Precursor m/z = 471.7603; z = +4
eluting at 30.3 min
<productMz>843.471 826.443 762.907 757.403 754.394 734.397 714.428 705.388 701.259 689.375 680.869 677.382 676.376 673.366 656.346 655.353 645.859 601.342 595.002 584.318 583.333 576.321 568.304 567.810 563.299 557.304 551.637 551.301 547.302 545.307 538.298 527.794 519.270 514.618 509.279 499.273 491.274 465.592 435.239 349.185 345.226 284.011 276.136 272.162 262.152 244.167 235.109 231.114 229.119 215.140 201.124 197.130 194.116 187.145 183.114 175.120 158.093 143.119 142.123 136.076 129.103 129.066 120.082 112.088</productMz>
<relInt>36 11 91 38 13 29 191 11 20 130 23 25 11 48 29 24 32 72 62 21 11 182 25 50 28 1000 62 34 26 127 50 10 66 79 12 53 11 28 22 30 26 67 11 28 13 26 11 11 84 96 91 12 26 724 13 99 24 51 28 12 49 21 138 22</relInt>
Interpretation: TLGAFSRPPQRQPVSSR
Confidence in the match: very high
Next best: none in contention
Chemical formula: C81H134N28O24 | Calculated mass: 1883.0126 Da | Intensity explained: 71% | Backbone bonds with an ion: 12 of 16 | Taxon: Homo sapiens | Residues the ladder does not order: S6-R7, P9-R11, P13-V14
Matched peaks: R-17 immonium at 112.09, F immonium at 120.08, internal GA at 129.07, y1-17 at 158.09, y1 at 175.12, a2 at 187.15, b2-18 at 197.13, b2 at 215.14, internal FS at 235.11, a3 at 244.17, y2 at 262.15, b3 at 272.16, internal GAF at 276.14, y3 at 349.19, y12(3+) at 465.59, y13(3+) at 514.62, y9(2+) at 527.79, y14(3+) at 538.30, y5 at 545.31, y15(3+) at 557.30, y10-17(2+) at 567.81, y10(2+) at 576.32, y16(3+) at 595.00, y11-17(2+) at 645.86, y6-18 at 655.35, y6-17 at 656.35, y6 at 673.37, y12-17(2+) at 689.38, y13-17(2+) at 762.91, y15-18(2+) at 826.44

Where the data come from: The sample was sourced from Homo sapiens. Enzymatic digestion was performed using trypsin. How were the ions fragmented? By HCD.